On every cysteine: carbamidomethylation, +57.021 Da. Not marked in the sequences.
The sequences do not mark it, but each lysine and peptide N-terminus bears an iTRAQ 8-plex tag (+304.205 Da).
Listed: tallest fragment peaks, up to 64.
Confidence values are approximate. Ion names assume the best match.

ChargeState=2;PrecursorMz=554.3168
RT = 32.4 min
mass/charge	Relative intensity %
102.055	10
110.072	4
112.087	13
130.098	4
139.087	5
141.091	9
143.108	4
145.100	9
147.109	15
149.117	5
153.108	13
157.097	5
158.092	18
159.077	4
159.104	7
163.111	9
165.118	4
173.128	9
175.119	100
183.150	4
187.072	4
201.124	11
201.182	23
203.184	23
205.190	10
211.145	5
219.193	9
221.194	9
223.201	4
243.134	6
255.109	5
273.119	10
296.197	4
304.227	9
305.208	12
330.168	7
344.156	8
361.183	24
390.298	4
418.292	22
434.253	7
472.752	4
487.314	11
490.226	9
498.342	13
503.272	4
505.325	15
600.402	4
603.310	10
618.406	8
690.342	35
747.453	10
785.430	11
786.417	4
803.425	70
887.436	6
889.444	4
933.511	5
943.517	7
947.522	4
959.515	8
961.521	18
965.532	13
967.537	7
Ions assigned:
102.055,imm(E)
112.087,imm(R-NH3)
158.092,y1-NH3
175.119,y1
273.119,y2-NH3
330.168,internal SLE
344.156,y3-NH3
361.183,y3
390.298,a1
418.292,b1
487.314,b2-H2O
490.226,y4
505.325,b2
600.402,b3-H2O
603.310,y5
618.406,b3
690.342,y6
747.453,b4
933.511,b6
Potential peptides:
1. LSLEADR | probable, 90%
2. LSLEGER | unlikely, 10%
Modifications: only the fixed ones; Elemental formula: C40[13C]7H82N13[15N]O16; Mass error: -4.3 ppm; Bond coverage: 5 of 6; Stretches of unproven order: A5-D6

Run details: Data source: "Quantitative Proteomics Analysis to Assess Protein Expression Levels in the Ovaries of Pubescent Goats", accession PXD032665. Organism: Capra hircus. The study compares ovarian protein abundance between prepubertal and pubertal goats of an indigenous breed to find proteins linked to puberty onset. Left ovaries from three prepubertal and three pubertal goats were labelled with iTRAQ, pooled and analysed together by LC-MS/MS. Experimental condition: strain: Anhui white goat; material: ovary; itraq mix: prepubertal and pubertal ovaries. Enzyme used for proteolysis: trypsin. MS instrument: Q Exactive HF.